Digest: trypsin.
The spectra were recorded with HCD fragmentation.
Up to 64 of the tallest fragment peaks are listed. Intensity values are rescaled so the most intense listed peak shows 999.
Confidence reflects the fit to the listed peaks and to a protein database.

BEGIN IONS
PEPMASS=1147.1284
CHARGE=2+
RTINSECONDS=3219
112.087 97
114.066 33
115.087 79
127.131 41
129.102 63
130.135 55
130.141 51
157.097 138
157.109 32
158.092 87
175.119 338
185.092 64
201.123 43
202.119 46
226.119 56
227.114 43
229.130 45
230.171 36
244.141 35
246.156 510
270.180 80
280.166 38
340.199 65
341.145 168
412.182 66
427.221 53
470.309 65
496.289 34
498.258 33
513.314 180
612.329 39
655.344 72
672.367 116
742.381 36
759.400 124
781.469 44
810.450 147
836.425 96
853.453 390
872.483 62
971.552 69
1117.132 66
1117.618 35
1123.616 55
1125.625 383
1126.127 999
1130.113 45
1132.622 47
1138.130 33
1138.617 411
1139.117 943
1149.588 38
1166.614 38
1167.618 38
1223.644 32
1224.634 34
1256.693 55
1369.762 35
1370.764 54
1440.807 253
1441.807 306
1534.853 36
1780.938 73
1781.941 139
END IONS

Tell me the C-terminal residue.
It is arginine (R).

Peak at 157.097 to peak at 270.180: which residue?
The gap amounts to 113.083; the matching residue is leucine or isoleucine (L/I) at residue mass 113.084.

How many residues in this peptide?
Residues: 21.

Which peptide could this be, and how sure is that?
[Carbamyl]-LLSRPQDALEGVVLSPSLEAR, secure, 99%

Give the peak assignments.
imm(R-NH3) 112.09
a1 129.10
b1 157.10
y1-H2O 157.11
y1-NH3 158.09
y1 175.12
SP internal 185.09
LS internal 201.12
PQ internal 226.12
y2-NH3 229.13
SR internal 244.14
y2 246.16
b2 270.18
PQD internal 341.15
PQDA internal 412.18
PSLE internal 427.22
b4-NH3 496.29
PSLEA internal 498.26
b4 513.31
y6-NH3 655.34
y6 672.37
y7 759.40
b7-NH3 836.43
b7 853.45
y8 872.48
y9 971.55
prec-H2O^2 1138.13
prec-NH3^2 1138.62
prec-NH3^2 iso1 1139.12
b10-NH3 1149.59
b10 1166.61
b10 iso1 1167.62
b11 1223.64
y12 1256.69
y13 1369.76
y13 iso1 1370.76
y14 1440.81
y14 iso1 1441.81
b14 1534.85
y17 1780.94
y17 iso1 1781.94

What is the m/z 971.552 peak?
The ion y9 accounts for m/z 971.552: the last 9 residues (VLSPSLEAR), charge 1+.

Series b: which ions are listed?
b1, b2, b4, b7, b10, b11 and b14.